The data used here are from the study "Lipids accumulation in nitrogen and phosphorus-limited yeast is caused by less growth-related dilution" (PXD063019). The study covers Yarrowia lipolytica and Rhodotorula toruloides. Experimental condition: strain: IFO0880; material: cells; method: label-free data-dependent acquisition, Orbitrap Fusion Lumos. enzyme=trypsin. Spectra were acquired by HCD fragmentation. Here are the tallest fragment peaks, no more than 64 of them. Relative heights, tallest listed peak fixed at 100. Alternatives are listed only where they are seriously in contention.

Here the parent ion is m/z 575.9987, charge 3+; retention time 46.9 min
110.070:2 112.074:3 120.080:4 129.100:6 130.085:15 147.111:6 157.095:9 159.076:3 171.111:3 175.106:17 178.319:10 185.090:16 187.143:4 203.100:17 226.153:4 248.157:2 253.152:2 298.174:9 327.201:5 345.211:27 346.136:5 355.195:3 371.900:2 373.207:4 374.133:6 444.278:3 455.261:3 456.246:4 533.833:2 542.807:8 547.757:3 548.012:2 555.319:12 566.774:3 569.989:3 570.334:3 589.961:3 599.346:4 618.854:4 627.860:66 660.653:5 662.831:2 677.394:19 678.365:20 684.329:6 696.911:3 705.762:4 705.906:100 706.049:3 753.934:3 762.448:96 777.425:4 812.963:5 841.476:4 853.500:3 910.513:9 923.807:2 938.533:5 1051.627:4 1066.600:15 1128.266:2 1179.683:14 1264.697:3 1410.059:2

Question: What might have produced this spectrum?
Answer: TTLGVGISRPSAIQPTK (prob. 99%)

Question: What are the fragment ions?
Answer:
- 129.10: y1-H2O
- 130.09: y1-NH3
- 147.11: y1
- 157.10: internal-GV
- 159.08: internal-SA
- 171.11: internal-LG
- 175.11: a2
- 185.09: b2-H2O
- 203.10: b2
- 248.16: y2
- 298.17: b3-H2O
- 327.20: y3-H2O
- 345.21: y3
- 355.20: b4-H2O
- 373.21: b4
- 455.26: y4-H2O
- 456.25: y4-NH3
- 542.81: y10++
- 569.99: precursor-H2O+++
- 570.33: precursor-NH3+++
- 599.35: y11++
- 618.85: b13-NH3++
- 627.86: y12++
- 677.39: y13++
- 696.91: y14-H2O++
- 705.91: y14++
- 753.93: y15-NH3++
- 762.45: y15++
- 812.96: y16++
- 841.48: y8
- 1066.60: y10-H2O
- 1179.68: y11-H2O

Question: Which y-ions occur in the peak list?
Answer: y1, y2, y3, y8, y10, y11, y12, y13, y14, y15 and y16.

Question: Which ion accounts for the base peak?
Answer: mz=705.906; ion=y14++; description=the last 14 residues (GVGISRPSAIQPTK), charge 2+

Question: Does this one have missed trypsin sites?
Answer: None were missed.